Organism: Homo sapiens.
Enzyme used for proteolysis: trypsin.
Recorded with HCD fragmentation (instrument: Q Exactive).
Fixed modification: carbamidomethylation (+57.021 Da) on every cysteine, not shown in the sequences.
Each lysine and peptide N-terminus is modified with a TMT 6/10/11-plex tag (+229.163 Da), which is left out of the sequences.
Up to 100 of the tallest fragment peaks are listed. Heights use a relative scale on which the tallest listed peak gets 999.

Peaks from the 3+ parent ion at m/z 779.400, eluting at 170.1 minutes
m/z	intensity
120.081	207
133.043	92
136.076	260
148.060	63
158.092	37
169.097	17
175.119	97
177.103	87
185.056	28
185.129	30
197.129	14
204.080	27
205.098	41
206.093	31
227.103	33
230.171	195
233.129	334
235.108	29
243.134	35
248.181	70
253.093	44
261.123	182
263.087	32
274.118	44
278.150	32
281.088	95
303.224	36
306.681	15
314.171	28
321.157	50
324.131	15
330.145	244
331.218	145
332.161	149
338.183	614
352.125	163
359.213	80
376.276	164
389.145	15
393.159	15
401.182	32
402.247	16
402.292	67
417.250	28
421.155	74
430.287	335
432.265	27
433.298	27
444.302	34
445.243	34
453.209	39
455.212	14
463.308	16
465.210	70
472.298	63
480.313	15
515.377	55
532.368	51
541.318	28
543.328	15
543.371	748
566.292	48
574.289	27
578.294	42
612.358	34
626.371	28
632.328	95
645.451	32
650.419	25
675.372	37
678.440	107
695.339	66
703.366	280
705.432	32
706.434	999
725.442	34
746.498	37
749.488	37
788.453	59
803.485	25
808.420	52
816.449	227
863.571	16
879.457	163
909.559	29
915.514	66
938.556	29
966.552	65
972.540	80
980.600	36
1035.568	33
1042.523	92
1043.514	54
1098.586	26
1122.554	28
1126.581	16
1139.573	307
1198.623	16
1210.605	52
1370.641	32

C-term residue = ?
R (arginine).

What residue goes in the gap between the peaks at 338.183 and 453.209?
A residue mass of 115.027, that of aspartate (D), matches the observed gap of 115.026.

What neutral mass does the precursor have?
By the relation M = (m/z − 1.00728) × 3, M is 2335.178 Da.

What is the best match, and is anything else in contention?
#1 TVLYPYCAPYALELDYR, confident

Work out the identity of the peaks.
706.434	b4
543.371	b3
338.183	y2
430.287	b2
233.129	int YP-CO
1139.573	y9
136.076	Imm-Y
230.171	whole tag
261.123	int YP
879.457	y7
332.161	int APY
331.218	b1
678.440	a4
175.119	y1
1042.523	y8
133.043	Imm-C(cam)
421.155	int PYC
402.292	a2
695.339	y5
966.552	b6
515.377	a3
808.420	y6
1210.605	y10
321.157	y2-NH3
566.292	y4
453.209	y3
158.092	y1-NH3
303.224	a1
243.134	int LE
445.243	int PYAL
1370.641	y11
185.129	int AL
938.556	a6
235.108	int YA
314.171	int ALE
1122.554	y9-NH3
574.289	int PYALE
1098.586	a7
803.485	b5
169.097	int AP
1126.581	b7

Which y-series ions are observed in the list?
y1, y2, y3, y4, y5, y6, y7, y8, y9, y10 and y11.

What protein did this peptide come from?
2',5'-phosphodiesterase 12 (PDE12, Q6L8Q7), residues 315 to 331.